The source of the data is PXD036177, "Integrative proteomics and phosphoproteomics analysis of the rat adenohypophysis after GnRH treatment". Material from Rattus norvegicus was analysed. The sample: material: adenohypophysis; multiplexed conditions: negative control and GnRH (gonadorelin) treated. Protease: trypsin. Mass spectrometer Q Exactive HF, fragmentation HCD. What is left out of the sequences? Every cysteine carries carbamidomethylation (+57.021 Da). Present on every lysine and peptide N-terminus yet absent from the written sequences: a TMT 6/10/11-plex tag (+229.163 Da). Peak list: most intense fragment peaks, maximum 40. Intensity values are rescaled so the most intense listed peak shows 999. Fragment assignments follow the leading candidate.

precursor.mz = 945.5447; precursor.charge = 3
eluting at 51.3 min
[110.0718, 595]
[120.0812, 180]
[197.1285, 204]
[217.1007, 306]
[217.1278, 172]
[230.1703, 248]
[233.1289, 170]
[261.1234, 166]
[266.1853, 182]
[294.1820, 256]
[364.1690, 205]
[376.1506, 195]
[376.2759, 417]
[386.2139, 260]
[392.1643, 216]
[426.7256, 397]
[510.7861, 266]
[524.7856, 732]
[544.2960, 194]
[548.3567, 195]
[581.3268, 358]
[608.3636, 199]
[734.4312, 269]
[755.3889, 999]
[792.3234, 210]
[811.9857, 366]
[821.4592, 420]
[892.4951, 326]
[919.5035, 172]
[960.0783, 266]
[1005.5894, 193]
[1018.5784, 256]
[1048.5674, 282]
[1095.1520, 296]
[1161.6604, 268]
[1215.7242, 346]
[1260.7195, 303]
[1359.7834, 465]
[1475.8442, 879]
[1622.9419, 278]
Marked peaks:
  755.3889 b6
  1475.8442 y12
  1359.7834 b12
  821.4592 y6
  376.2759 y1
  1215.7242 y10
  892.4951 y7
  1260.7195 b11
  1048.5674 b9
  734.4312 y5
  1161.6604 b10
  294.1820 int(PPV)
  230.1703 intact tag
  197.1285 int(PV)
  608.3636 y10²⁺
  548.3567 y3
  544.2960 b3
  1005.5894 y8
  233.1289 int(PY-CO)
  261.1234 int(PY)
Rank 1: AENPGGPPVLVVPYPILASGETAK (confidence 0.99)
Modified residues: only the fixed ones
Formula: C125[13C]8H214N28[15N]2O37
Calculated mass: 2833.5995 Da
Intensity explained: 54%
Backbone bonds with an ion: 13 of 23
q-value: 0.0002
Source protein: Zinc finger protein 362 (Zfp362, D4A633)
Protein positions: 197-220
Neutral mass: 2833.612 Da
Residues whose order the peaks leave open: A1-N3, P4-G6, P7-V9, P13-Y14, P15-I16, G20-E21, T22-A23